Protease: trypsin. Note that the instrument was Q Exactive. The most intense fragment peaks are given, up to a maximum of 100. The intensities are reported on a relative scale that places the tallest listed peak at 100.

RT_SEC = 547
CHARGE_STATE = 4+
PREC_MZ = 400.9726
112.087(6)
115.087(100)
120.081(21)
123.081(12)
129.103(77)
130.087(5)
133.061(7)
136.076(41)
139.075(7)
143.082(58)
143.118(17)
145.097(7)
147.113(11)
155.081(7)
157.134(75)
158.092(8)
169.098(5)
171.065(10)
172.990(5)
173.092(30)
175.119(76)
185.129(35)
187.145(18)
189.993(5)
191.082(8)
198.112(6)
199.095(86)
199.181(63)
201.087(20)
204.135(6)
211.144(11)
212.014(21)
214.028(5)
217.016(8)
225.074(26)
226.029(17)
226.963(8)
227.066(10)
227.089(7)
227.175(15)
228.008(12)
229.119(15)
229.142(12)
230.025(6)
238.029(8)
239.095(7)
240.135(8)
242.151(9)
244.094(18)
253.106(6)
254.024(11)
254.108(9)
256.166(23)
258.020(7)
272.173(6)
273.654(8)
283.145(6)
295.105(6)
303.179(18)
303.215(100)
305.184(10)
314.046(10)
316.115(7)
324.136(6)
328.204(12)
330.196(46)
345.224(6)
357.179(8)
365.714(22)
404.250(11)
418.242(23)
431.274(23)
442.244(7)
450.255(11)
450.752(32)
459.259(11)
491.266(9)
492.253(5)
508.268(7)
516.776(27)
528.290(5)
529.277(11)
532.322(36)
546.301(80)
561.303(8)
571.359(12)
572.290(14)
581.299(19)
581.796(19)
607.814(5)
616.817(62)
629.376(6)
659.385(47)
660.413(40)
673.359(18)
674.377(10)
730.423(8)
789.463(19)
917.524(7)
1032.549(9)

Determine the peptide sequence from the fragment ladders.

Given a precursor m/z of 400.9726 and a charge of 4+, the neutral mass equals 1599.861 Da.

Start at 19.018 (water plus a proton) and follow the y series from the C-terminus:
y1 175.119: +156.101 = R
y2 303.179: +128.060 = Q
y3 431.274: +128.095 = K
y4 532.322: +101.048 = T
y5 660.413: +128.091 = K
y6 789.463: +129.050 = E
y7 917.524: +128.061 = Q
y8 1032.549: +115.025 = D
Last y ion to whole peptide (MH+): 568.32 = a gap of unknown composition

b series, read from the N-terminus, starting from a proton (1.007):
b2 143.082: +142.075 = possibly A + A
b3 256.166: +113.084 = L/I

From b 256.166, y 1032.549 and the neutral mass: 313.16 = a gap of unknown composition

Putting the steps together: <gap 142.075>L<gap 313.16>DQEKTKQR. This is not a full sequence. L is written for L/I.

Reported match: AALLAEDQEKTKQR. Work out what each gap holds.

142.075: AA, 142.074 by calculation
313.16: LAE, 313.164 by calculation
Total: 1599.858 Da calculated, 1599.861 Da from the precursor.

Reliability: 99%
Fragment matches: 112.087 imm(R-NH3); 115.087 a2; 143.082 b2; 158.092 y1-NH3; 175.119 y1; 256.166 b3; 303.179 y2; 316.115 internal AED; 431.274 y3; 450.255 y7-H2O++; 450.752 y7-NH3++; 459.259 y7++; 508.268 y8-NH3++; 516.776 y8++; 532.322 y4; 572.290 y9-H2O++; 581.299 y9++; 581.796 y9++ M+1; 607.814 y10-H2O++; 616.817 y10++; 660.413 y5; 673.359 y11++; 789.463 y6; 917.524 y7; 1032.549 y8